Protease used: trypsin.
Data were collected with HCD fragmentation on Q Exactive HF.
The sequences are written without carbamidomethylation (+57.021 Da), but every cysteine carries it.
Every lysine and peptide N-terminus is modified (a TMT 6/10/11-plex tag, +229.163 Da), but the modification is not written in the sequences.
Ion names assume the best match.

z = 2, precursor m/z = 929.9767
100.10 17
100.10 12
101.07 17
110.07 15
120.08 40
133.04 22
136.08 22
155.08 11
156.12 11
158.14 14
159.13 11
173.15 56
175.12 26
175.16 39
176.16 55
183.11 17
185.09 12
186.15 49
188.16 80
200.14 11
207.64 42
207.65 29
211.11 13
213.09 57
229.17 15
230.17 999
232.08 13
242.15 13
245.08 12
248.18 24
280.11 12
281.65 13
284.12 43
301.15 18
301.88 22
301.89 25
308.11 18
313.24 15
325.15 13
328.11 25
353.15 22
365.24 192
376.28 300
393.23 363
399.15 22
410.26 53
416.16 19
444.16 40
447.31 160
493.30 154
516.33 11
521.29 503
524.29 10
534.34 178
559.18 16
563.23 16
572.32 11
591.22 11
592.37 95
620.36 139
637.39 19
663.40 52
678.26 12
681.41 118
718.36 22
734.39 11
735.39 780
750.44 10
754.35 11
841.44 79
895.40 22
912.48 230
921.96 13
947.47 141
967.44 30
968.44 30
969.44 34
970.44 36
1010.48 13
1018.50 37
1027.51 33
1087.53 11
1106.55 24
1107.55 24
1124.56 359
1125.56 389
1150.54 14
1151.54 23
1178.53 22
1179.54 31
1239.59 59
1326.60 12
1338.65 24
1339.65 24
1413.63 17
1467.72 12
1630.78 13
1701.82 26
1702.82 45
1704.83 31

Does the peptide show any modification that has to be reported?
No reportable modification.

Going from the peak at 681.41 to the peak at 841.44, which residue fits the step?
Gap of 160.03 observed, consistent with residue mass 160.03 for cysteine (C) with carbamidomethylation.

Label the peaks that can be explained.
immonium Q = 101.07 | immonium F = 120.08 | immonium C(cam) = 133.04 | immonium Y = 136.08 | int DP-CO = 185.09 | int DP = 213.09 | whole tag = 230.17 | int AC = 232.08 | int CF-CO = 280.11 | int PDA = 284.12 | int CF = 308.11 | int DPD = 328.11 | a1 = 365.24 | y1 = 376.28 | b1 = 393.23 | int DPDA = 399.15 | int PDAC = 444.16 | y2 = 447.31 | a2 = 493.30 | y3-H2O = 516.33 | b2 = 521.29 | y3 = 534.34 | int PDACF = 591.22 | a3 = 592.37 | b3 = 620.36 | y4-H2O = 663.40 | int PDACFS = 678.26 | y4 = 681.41 | b4-NH3 = 718.36 | b4 = 735.39 | y5 = 841.44 | y6 = 912.48 | b6 = 947.47 | y7-NH3 = 1010.48 | b7 = 1018.50 | y7 = 1027.51 | y8-H2O = 1106.55 | y8-H2O M+1 = 1107.55 | y8 = 1124.56 | y8 M+1 = 1125.56 | a8 = 1150.54 | b8 = 1178.53 | b8 M+1 = 1179.54 | y9 = 1239.59 | y10 = 1338.65 | y10 M+1 = 1339.65

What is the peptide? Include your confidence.
- YQVDPDACFSAK	almost certain, 99%

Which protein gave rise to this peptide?
Non-selective voltage-gated ion channel VDAC1 (Vdac1, Q60932), residues 238 to 249.